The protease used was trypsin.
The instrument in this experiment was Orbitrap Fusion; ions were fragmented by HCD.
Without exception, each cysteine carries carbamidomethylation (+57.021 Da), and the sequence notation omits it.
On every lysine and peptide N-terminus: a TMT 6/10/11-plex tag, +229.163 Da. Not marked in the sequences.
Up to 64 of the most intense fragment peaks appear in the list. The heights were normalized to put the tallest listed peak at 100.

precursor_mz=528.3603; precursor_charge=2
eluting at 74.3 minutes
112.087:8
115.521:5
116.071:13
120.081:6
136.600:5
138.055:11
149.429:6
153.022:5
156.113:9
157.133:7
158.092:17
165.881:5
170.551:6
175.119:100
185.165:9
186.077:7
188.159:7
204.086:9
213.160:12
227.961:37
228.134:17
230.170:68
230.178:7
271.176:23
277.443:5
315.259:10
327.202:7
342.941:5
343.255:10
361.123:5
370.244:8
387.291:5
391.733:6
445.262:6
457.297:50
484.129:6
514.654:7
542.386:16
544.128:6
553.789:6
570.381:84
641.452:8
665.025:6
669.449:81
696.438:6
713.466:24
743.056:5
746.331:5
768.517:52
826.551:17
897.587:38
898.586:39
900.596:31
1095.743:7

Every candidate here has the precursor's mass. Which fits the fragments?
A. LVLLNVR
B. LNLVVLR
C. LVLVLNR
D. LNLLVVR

B fits best.

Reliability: fairly confident, 95%
Marked peaks: y1 175.119, y6 713.466, b1 343.255, b2 457.297, b3 570.381, b4 669.449, b5 768.517, y1-NH3 158.092, y2-NH3 271.176, y3-NH3 370.244, y6-NH3 696.438, a1 315.259, a3 542.386, a4 641.452, int. LV-CO 185.165, int. LV 213.160, int. NL 228.134, int. NLV 327.202, imm. R-NH3 112.087, whole tag 230.170